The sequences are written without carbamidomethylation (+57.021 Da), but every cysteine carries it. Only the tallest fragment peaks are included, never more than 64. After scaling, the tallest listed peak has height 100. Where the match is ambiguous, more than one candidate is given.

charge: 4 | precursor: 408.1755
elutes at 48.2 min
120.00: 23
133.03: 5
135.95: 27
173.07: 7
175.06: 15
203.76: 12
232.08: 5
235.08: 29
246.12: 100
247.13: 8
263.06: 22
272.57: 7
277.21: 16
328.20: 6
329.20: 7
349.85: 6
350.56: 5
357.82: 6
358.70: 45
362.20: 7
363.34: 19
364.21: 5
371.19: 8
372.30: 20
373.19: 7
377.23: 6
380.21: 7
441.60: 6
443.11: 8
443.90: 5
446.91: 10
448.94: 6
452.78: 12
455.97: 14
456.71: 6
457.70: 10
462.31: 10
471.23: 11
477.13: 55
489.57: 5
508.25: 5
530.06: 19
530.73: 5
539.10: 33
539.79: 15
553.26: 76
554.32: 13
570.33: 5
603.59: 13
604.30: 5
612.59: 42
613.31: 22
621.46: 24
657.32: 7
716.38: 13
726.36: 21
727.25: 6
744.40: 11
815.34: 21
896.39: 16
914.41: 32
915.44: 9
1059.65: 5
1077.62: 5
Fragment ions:
immonium F 120.00
immonium Y 135.95
a(2) 173.07
y(1) 175.06
y(3)^2 203.76
y(2) 246.12
y(4)^2 277.21
y(5)^2 358.70
b(4)-18 371.19
b(9)^2 457.70
b(10)^2 539.10
y(4) 553.26
y(4) M+1 554.32
b(11)^2 612.59
y(10)^2 621.46
b(6) 657.32
y(5) 716.38
b(7) 744.40
y(6) or b(8) 815.34
b(9)-18 896.39
b(9) 914.41
b(9) M+1 915.44
Proposed sequence: SLTSEDSAVYFCAR with an aluminium ion in place of three protons (+23.958 Da) (unlocalised)
Assignment confidence: 0.90
Other possibilities: none found

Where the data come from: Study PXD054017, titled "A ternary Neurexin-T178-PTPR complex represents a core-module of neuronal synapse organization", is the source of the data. The study's record names Mus musculus and Rattus norvegicus. The digest was prepared with trypsin. The fragment scans are low resolution (about ±0.5 m/z).